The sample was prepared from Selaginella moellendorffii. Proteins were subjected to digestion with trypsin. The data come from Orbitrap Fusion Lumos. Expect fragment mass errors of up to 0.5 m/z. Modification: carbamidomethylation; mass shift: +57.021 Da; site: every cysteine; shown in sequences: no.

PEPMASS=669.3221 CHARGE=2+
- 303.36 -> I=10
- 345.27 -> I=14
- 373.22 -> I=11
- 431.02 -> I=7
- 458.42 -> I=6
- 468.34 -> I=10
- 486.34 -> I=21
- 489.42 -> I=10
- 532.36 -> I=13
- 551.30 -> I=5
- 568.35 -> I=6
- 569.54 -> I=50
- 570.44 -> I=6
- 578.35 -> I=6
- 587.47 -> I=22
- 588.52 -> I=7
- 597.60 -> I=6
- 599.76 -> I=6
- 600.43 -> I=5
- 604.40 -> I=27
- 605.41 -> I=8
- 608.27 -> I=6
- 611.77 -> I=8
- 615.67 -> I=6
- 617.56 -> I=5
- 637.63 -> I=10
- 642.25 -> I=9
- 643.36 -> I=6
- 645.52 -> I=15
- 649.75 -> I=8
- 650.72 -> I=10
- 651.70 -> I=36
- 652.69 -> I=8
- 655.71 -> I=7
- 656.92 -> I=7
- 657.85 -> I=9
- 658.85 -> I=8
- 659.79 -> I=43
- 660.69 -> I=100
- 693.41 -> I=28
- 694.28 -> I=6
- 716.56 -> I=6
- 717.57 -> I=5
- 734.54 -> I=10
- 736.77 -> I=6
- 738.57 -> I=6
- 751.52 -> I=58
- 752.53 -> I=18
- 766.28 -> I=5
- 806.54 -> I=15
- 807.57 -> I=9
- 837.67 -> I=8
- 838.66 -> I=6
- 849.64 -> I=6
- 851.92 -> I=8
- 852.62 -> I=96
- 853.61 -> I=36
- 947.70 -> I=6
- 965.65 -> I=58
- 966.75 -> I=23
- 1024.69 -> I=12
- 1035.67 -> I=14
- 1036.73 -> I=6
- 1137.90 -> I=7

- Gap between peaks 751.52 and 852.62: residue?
  That is a gap of 101.10, so it matches threonine (T) (residue mass 101.05).

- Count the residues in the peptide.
  Its length is 12 residues.

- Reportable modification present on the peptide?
  Nope.

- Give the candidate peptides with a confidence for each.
  SDGLLTFDADQR (prob. 0.99)

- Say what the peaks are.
  precursor-H2O++ (660.69); y(7)+ (852.62); y(8)+ (965.65); y(6)+ (751.52); b(6)-H2O+ (569.54); y(7)+ 13C (853.61); y(5)+ (604.40); y(8)+ 13C (966.75); b(6)+ (587.47); b(5)+ (486.34); y(6)+ 13C (752.53); b(10)+ (1035.67); a(4)+ (345.27); b(4)+ (373.22); b(5)-H2O+ (468.34); y(2)+ (303.36); y(4)+ (489.42); b(7)+ (734.54); y(5)+ 13C (605.41); b(6)+ 13C (588.52); b(10)+ 13C (1036.73); b(7)-H2O+ (716.56); b(8)+ (849.64); a(5)+ (458.42); y(8)-H2O+ (947.70)

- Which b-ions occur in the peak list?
  b4, b5, b6, b7, b8 and b10.

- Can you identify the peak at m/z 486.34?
  At m/z 486.34 the ion is b(5)+, which denotes the first 5 residues (SDGLL), charge 1+.